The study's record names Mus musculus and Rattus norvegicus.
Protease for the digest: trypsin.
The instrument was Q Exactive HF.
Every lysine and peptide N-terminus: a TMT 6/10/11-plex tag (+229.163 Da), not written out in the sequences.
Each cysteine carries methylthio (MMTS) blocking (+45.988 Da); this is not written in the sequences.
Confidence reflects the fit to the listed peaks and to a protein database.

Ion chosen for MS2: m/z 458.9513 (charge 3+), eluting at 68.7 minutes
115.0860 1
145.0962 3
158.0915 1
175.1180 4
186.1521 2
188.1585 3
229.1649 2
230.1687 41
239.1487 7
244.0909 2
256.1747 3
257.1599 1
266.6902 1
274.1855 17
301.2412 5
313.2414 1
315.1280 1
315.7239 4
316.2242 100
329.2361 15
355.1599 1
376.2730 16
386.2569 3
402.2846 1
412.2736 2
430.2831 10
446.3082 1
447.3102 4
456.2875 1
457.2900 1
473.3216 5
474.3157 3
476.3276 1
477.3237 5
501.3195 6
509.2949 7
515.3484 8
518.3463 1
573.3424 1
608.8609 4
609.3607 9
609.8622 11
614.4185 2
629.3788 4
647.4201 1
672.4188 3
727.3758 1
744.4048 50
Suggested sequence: VTAQDVRK, 99%
Mods: only the fixed ones; Formula: C54[13C]8H109N15[15N]2O17; Precursor error: -5.5 ppm; Matched intensity: 72%; Bonds covered: 7 of 7; Precursor neutral mass: 1373.832 Da; Order taken from the database: none
Fragment matches:
| m/z | ion |
|---|---|
| 376.2730 | y1 |
| 266.6902 | y2++ |
| 316.2242 | y3++ |
| 329.2361 | b1 |
| 430.2831 | b2 |
| 501.3195 | b3 |
| 629.3788 | b4 |
| 744.4048 | b5 |
| 515.3484 | y2-NH3 |
| 614.4185 | y3-NH3 |
| 412.2736 | b2-H2O |
| 727.3758 | b5-NH3 |
| 301.2412 | a1 |
| 402.2846 | a2 |
| 473.3216 | a3 |
| 244.0909 | internal QD |
| 256.1747 | internal VR |
| 315.1280 | internal AQD |
| 230.1687 | whole tag |